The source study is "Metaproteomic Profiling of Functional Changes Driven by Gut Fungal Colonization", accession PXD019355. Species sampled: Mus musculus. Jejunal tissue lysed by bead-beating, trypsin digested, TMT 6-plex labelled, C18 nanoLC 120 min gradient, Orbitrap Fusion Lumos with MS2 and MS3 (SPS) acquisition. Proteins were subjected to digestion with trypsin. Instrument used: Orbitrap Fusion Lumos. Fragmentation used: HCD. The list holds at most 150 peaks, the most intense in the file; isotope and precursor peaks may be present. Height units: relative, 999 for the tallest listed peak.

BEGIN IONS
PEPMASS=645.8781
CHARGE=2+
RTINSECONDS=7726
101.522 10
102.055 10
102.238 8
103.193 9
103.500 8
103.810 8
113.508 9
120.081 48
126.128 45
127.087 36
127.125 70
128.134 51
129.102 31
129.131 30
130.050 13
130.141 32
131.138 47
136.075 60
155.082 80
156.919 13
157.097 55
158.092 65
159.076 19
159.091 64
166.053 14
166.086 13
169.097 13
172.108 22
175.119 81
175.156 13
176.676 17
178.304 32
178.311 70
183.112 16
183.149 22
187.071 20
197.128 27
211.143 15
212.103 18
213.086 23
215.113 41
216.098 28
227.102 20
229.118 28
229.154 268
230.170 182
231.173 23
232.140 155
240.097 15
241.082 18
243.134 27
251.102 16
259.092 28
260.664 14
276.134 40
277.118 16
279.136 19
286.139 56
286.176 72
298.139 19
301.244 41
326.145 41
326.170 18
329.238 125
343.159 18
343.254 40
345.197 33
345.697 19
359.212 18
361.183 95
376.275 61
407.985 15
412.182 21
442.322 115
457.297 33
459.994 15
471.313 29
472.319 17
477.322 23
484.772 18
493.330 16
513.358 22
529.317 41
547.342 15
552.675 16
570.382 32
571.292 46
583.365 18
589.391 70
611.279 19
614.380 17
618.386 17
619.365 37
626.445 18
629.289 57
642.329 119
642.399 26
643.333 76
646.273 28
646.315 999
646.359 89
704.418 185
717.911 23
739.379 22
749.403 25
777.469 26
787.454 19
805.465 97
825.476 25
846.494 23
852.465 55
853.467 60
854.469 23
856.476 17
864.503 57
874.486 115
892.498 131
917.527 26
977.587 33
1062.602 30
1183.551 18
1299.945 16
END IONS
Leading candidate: [TMT6plex]-VLFDTSIGPL
Conf.: high, 99%
Also possible: none close
Chemical formula: C58[13C]4H100N11[15N]O17 | Calculated mass: 1289.7434 Da | Precursor mass error: -1.4 ppm | Share of listed intensity explained: 32% | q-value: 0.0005 | Protein: Sucrase-isomaltase, intestinal (Sis, F8VQM5) | Residues: 201-210 | Taxon: Mus musculus | Observed mass: 1289.742 Da | Termini: one end was not made by the enzyme
Peak annotations: y2 229.154; b4 704.418; intact tag 230.170; b6 892.498; b1 329.238; b2 442.322; b6-H2O 874.486; b5 805.465; y3 286.176; b3 589.391; reporter 127.125; a6 864.503; reporter 128.134; imm F 120.081; reporter 131.138; reporter 126.128; a1 301.244; reporter 130.141; b8 1062.602; reporter 129.131; a5 777.469; intact tag 13C 231.173; b5-H2O 787.454; y2-H2O 211.143